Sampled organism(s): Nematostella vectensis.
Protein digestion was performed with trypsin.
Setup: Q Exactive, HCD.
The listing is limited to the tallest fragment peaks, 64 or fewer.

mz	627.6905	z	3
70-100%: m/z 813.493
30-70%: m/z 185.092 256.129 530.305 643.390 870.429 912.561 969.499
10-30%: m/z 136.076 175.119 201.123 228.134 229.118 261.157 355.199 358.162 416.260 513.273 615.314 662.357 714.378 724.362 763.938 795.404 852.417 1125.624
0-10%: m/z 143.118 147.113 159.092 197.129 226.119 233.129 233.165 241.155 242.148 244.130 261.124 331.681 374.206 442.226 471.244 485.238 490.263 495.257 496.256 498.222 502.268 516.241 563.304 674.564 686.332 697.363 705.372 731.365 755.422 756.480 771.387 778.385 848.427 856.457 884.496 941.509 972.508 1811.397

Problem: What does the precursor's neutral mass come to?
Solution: In daltons, 1880.050, from (m/z − 1.00728) × 3.

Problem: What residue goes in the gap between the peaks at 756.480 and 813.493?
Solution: Observed 57.013, residue mass 57.021, matched to glycine (G).

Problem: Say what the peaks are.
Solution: y1 +R (175.12), y4 +GLA (416.26), y5 +N (530.31), y6 +L (643.39), y7 +L (756.48), y8 +G (813.49), y9 +V (912.56), y15++ (763.94), y18++ +AAV (884.50), b2 +[+42.0106]-AA (185.09), b3 +A (256.13), b4 +V (355.20), b5 +S (442.23), b6 +A (513.27), b9 +DKN (870.43), b10 +V (969.50), b12++ +VG (563.30), y15-NH3++ (755.42), b6-H2O (495.26), b9-H2O (852.42), a3 (228.13), a10 (941.51), int AAV (242.15), int DK (244.13)

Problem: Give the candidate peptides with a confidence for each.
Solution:
  [+42.0106]-AAAVSADKNVVGLLNGLAR: very strong, 99%

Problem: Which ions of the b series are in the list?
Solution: b2, b3, b4, b5, b6, b9, b10 and b12.

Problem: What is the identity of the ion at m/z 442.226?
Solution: The ion b5 gives the peak at m/z 442.226; it corresponds to the first 5 residues (AAAVS), charge 1+.

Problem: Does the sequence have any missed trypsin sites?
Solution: Yes, 1; the enzyme did not cut after K8.